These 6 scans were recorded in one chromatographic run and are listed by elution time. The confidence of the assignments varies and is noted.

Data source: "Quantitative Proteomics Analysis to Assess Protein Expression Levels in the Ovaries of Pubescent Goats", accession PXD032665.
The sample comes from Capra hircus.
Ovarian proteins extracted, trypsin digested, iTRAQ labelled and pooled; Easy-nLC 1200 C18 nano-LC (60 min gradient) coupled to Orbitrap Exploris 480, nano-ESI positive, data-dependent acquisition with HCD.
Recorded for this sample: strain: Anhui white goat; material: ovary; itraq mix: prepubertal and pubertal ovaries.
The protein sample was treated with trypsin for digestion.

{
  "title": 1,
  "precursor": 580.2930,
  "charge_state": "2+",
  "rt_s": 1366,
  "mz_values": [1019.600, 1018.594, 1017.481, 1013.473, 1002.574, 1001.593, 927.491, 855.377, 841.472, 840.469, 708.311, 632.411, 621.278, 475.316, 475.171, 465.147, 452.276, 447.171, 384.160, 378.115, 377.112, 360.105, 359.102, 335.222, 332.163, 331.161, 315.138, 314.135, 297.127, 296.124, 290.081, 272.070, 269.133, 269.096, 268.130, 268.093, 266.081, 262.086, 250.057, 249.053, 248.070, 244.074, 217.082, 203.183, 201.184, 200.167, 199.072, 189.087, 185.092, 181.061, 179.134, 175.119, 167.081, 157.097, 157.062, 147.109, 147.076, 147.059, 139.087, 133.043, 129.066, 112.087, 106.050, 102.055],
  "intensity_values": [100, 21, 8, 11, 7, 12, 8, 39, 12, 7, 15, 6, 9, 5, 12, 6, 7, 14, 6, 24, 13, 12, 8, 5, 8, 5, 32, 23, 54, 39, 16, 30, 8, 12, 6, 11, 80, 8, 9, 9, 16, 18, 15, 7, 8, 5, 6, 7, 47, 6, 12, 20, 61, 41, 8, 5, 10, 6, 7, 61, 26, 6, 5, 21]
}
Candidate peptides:
* (+304.21)-FSC(+71.04)SQGR (less likely, 35%)
Identified fragments:
R-NH3 immonium	112.087
y1+	175.119
b1+	452.276
y5+	621.278
y6+	708.311

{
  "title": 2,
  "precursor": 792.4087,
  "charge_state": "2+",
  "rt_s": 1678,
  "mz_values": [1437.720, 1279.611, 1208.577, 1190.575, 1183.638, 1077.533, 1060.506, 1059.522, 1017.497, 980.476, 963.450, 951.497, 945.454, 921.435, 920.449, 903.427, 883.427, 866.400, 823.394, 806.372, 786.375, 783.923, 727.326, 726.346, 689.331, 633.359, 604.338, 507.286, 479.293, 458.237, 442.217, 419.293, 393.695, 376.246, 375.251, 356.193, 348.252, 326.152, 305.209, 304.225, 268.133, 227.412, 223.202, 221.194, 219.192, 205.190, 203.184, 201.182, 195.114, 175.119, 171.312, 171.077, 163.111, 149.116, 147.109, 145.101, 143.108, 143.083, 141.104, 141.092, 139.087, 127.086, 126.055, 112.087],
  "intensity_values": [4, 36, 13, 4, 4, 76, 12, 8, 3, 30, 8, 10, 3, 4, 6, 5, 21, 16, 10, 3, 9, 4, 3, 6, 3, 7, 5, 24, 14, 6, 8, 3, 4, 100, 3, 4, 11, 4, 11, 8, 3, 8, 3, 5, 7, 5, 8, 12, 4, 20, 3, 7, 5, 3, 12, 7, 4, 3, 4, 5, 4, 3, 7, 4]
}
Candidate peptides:
* (+304.21)-AMPPPPGSSGPER (almost certain, 99%)
Cleavages seen: 8 of 12
Identified fragments:
R-NH3 immonium	112.087
y1+	175.119
internal PP	195.114
internal MPP	326.152
a1+	348.252
b1+	376.246
y8++	393.695
y9++	442.217
y4+	458.237
a2+	479.293
b2+	507.286
b3+	604.338
y7+	689.331
y8+	786.375
y9-NH3+	866.400
y9+	883.427
y10-NH3+	963.450
y10+	980.476
y11-H2O+	1059.522
y11-NH3+	1060.506
y11+	1077.533
y12-H2O+	1190.575
y12+	1208.577

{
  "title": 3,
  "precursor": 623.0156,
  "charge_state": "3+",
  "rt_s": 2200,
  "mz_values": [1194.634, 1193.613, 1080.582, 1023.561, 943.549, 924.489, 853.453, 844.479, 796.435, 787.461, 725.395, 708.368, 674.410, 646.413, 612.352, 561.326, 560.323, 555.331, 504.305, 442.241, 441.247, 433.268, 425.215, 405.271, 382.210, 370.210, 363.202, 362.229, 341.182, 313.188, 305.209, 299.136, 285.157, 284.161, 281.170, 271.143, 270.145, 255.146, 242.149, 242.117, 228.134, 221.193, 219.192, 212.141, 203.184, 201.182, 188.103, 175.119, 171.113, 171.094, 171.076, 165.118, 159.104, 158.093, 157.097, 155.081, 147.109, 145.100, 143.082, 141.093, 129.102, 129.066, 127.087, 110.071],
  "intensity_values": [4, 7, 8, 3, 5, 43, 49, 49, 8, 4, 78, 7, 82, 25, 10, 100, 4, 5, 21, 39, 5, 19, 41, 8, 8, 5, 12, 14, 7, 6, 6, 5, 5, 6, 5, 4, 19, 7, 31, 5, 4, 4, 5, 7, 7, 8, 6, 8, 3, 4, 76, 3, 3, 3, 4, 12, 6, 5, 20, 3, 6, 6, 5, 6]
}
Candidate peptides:
* (+304.21)-GAAGLP(+15.99)GVAGAP(+15.99)GLP(+15.99)GPR (more likely than not, 75%)
Identified fragments:
internal GP-CO	127.087
internal AG	129.066
internal GV-CO	129.102
internal AA	143.082
internal GP	155.081
internal GV	157.097
y1-NH3+	158.093
internal P(+15.99)G	171.076
internal GL	171.113
y1+	175.119
internal GVA	228.134
internal AGL	242.149
y2-NH3+	255.146
internal P(+15.99)GV	270.145
internal GLP(+15.99)	284.161
internal GVAG	285.157
internal GAP(+15.99)G	299.136
internal AAGL	313.188
internal GLP(+15.99)G	341.182
b1+	362.229
y7++	363.202
a2+	405.271
y4-NH3+	425.215
b2+	433.268
y4+	442.241
b3+	504.305
y5+	555.331
b4+	561.326
y6+	612.352
b5+	674.410
y7-NH3+	708.368
y7+	725.395
b6+	787.461
y8+	796.435
b7+	844.479
y9+	853.453
y10+	924.489
b8+	943.549
y11+	1023.561
y12+	1080.582
y13+	1193.613

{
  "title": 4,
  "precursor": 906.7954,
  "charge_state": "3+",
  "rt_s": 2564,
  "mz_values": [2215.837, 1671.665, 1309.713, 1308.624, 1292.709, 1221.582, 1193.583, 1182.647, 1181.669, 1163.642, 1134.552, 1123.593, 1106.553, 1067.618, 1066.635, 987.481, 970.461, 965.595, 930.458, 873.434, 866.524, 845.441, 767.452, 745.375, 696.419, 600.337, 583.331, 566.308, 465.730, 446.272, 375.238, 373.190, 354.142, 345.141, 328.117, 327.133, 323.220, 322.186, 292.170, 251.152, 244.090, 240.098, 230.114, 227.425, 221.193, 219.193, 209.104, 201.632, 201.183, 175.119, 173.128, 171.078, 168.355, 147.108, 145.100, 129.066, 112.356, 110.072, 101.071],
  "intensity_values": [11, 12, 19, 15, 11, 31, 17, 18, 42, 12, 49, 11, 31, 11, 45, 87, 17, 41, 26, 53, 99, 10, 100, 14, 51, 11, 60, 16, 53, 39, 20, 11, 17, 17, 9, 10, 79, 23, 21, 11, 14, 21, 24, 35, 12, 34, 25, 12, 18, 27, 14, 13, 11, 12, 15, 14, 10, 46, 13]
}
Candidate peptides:
* (+304.21)-QQN(-17.03)SQGGFSSTQDTVVALHALSR (less likely, 25%)
* (+304.21)-Q(-17.03)QNSQGGFSSTQDTVVALHALSR (less likely, 20%)
* (+304.21)-QQ(-17.03)NSQGGFSSTQDTVVALHALSR (less likely, 20%)
Positional isomers that this scan does not fully resolve.
Identified fragments, taking the likeliest candidate:
Q immonium	101.071
H immonium	110.072
y1+	175.119
internal HA	209.104
internal TQ	230.114
internal LH	251.152
y5++	292.170
internal ALH	322.186
internal TQD	345.141
y3+	375.238
y4+	446.272
y5-NH3+	566.308
y5+	583.331
y6+	696.419
b4+	745.375
y7+	767.452
a5+	845.441
y8+	866.524
b5+	873.434
b6+	930.458
y9+	965.595
b7-NH3+	970.461
b7+	987.481
y10+	1066.635
a8+	1106.553
b8+	1134.552
y11-H2O+	1163.642
y11+	1181.669
a9+	1193.583
b9+	1221.582
y12-NH3+	1292.709
b10+	1308.624
y12+	1309.713

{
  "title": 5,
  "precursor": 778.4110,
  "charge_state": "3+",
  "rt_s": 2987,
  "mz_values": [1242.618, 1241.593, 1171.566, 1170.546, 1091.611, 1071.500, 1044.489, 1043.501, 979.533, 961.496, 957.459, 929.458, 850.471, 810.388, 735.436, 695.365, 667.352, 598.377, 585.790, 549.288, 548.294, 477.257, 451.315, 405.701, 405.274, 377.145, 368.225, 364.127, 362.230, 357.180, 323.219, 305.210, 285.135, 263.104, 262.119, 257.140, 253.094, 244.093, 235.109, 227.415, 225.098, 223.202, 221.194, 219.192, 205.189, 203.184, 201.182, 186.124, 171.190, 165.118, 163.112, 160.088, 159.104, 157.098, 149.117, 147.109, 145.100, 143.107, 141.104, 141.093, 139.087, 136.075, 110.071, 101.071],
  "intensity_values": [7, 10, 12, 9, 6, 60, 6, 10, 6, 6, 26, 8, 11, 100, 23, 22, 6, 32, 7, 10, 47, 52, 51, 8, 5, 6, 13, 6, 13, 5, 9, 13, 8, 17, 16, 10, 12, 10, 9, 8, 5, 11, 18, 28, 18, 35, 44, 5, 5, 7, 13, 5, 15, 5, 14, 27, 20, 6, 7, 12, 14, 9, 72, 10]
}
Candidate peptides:
* (+304.21)-GDAFDFNVALQDHFK(+304.21) via the M+1 peak (almost certain, 99%)
Cleavages seen: 13 of 14
Identified fragments:
Q immonium	101.071
H immonium	110.071
internal DH-CO	225.098
internal DH	253.094
internal HF-CO	257.140
internal FN	262.119
internal HF	285.135
tag ion	305.210
b1+	362.230
y3++	368.225
internal DFN	377.145
y1+	451.315
b2+	477.257
b3+	548.294
y2+	598.377
b4+	695.365
y3+	735.436
b5+	810.388
y4+	850.471
a6+	929.458
b6+	957.459
y5-NH3+	961.496
a7+	1043.501
b7+	1071.500
y6+	1091.611
b8+	1170.546
b9+	1241.593

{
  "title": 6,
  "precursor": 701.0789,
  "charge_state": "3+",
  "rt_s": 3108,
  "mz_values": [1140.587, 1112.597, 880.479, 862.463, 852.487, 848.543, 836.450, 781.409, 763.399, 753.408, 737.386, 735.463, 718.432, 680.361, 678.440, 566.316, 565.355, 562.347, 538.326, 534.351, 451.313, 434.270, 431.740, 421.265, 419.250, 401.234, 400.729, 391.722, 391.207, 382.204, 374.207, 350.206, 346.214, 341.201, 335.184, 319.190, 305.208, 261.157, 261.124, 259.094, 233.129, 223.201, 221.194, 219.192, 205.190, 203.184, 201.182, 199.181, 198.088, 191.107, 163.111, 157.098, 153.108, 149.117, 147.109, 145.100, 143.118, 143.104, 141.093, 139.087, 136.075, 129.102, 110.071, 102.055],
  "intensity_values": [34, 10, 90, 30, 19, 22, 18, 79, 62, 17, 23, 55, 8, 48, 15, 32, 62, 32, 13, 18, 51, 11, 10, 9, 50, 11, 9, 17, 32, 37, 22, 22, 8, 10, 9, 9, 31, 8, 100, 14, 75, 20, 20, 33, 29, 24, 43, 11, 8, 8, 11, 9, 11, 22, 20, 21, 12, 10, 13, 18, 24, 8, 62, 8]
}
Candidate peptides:
* (+304.21)-NFNTVPYIIGINK(+304.21) (almost certain, 99%)
Cleavages seen: 11 of 12; From protein: Carboxylic ester hydrolase (LOC102188340, A0A452G5N9)
Identified fragments:
Y immonium	136.075
internal PY-CO	233.129
internal PY	261.124
tag ion	305.208
internal PYI	374.207
b1+	419.250
y1+	451.313
a2+	538.326
y2+	565.355
b2+	566.316
y3+	678.440
b3+	680.361
y4-NH3+	718.432
y4+	735.463
a4+	753.408
b4-H2O+	763.399
b4+	781.409
y5+	848.543
b5-H2O+	862.463
b5+	880.479
a7+	1112.597
b7+	1140.587